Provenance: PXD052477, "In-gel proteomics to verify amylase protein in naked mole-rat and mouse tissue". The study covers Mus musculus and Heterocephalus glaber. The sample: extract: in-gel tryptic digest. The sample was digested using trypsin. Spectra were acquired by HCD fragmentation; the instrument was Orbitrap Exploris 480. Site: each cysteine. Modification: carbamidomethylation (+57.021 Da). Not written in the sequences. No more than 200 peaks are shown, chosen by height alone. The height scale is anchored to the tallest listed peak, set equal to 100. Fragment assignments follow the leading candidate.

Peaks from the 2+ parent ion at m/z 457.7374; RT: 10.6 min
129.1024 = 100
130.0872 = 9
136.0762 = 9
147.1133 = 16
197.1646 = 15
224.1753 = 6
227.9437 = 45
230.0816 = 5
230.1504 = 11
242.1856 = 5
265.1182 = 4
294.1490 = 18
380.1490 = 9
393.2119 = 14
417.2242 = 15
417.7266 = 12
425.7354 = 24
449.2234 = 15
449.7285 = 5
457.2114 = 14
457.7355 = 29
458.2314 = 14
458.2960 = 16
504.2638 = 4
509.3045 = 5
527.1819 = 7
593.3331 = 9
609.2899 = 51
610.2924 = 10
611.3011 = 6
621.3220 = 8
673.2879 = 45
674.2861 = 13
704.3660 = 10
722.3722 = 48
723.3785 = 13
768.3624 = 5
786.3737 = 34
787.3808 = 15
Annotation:
m/z 147.1133: y1 +K
m/z 294.1490: y2 +M(ox)
m/z 673.2879: y5 +SEY
m/z 786.3737: y6 +L
m/z 242.1856: b2 +KL
m/z 621.3220: b5 +SEY
m/z 768.3624: b6 +M(ox)
m/z 129.1024: y1-H2O
m/z 130.0872: y1-NH3
m/z 230.1504: y2-CH4SO
m/z 393.2119: y3-CH4SO
m/z 609.2899: y5-CH4SO
m/z 722.3722: y6-CH4SO
m/z 224.1753: b2-H2O
m/z 704.3660: b6-CH4SO
m/z 593.3331: a5
m/z 425.7354: precursor-CH4SO^2
m/z 449.2234: precursor-NH3^2
m/z 457.7355: precursor^2
m/z 380.1490: internal-SEY
m/z 527.1819: internal-SEYM(ox)
m/z 136.0762: imm Y
m/z 449.7285: precursor-NH3^2 iso1
m/z 610.2924: y5-CH4SO iso1
m/z 611.3011: y5-CH4SO iso2
m/z 674.2861: y5 iso1
m/z 723.3785: y6-CH4SO iso1
m/z 787.3808: y6 iso1
Candidate: KLSEYM(ox)K
Probability: 0.98
Molecular formula: C40H67N9O13S
Theoretical neutral mass: 913.4579 Da
Error: +2.6 ppm
Bond coverage: 4 of 6
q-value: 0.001
Precursor neutral mass: 913.460 Da
Stretches of unproven order: S3-Y5